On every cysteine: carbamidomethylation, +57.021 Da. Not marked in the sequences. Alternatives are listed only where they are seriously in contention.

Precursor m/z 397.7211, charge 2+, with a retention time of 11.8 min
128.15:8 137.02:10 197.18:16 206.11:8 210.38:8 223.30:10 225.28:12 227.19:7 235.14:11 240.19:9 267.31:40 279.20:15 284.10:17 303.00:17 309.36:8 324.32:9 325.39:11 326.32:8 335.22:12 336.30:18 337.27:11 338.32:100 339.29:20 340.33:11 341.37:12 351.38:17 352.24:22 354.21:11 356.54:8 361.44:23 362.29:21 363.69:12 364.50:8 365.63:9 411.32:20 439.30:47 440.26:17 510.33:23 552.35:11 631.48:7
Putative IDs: {"EIDVAGGK[+6.0201]": "99%"}
Chemical formula: C27[13C]6H57N9O13
Theoretical neutral mass: 793.4277 Da
Error: -0.1 ppm
Explained intensity: 39%
Bond coverage: 4 of 7
Source protein: Small ribosomal subunit protein eS7A (RPS7A, P26786)
Taxon: Saccharomyces cerevisiae
Residues whose order the peaks leave open: E1-I2, D3-V4, G7-K8
Assigned peaks: 210.38 is y2, 225.28 is b2-H2O, 267.31 is y3, 338.32 is y4, 439.30 is b4-H2O, 440.26 is b4-H2O iso1, 510.33 is b5-H2O, 552.35 is y6

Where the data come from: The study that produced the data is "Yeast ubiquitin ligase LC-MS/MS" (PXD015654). Species sampled: Saccharomyces cerevisiae. Conditions of this sample: material: cells; medium: synthetic complete medium (SILAC light/heavy); time: early logarithmic phase. Enzymatic digestion was performed using trypsin. Measured on LTQ Orbitrap Velos (CID). Fragments were measured at unit resolution, so match them within 0.5 m/z.